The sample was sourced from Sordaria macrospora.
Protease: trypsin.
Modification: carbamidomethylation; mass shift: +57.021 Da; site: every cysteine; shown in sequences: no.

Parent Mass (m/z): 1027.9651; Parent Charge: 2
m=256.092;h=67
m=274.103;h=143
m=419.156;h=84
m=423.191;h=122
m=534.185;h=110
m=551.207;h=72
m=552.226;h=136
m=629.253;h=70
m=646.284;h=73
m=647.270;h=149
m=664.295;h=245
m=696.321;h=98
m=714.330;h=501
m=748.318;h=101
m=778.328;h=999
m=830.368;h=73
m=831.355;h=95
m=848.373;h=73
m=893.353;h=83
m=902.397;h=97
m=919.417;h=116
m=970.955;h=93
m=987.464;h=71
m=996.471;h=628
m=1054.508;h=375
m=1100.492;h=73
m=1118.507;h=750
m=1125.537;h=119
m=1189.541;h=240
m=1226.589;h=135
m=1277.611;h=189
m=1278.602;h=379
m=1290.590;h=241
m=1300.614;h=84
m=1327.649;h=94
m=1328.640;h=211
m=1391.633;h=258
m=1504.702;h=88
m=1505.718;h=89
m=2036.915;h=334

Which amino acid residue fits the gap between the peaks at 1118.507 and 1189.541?
That is a gap of 71.034, so it matches alanine (A) (residue mass 71.037).

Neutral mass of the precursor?
The m/z less the proton mass (1.00728), all multiplied by 2, is 2053.916 Da.

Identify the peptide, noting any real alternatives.
DGTYNLTTAPKDPEEM(+15.99)EK - near certain

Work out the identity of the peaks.
423.191 = y3+; 552.226 = y4+; 778.328 = y6+; 893.353 = y7+; 1118.507 = y9+; 1189.541 = y10+; 1290.590 = y11+; 1391.633 = y12+; 696.321 = y12++; 1504.702 = y13+; 274.103 = b3+; 551.207 = b5+; 664.295 = b6+; 1277.611 = b12+; 714.330 = y6-CH4SO+; 1054.508 = y9-CH4SO+; 1100.492 = y9-H2O+; 1125.537 = y10-CH4SO+; 1226.589 = y11-CH4SO+; 256.092 = b3-H2O+; 419.156 = b4-H2O+; 534.185 = b5-NH3+; 646.284 = b6-H2O+; 647.270 = b6-NH3+; 748.318 = b7-NH3+; 848.373 = b8-H2O+; 919.417 = b9-H2O+; 1505.718 = y13+ 13C

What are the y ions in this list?
y3, y4, y6, y7, y9, y10, y11, y12 and y13.

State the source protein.
Xaa-Pro aminopeptidase (SMACR_04549, A0A8S8ZHE1), residues 474 to 491.

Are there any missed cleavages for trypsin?
missed=1; after K11.

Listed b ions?
b3, b5, b6 and b12.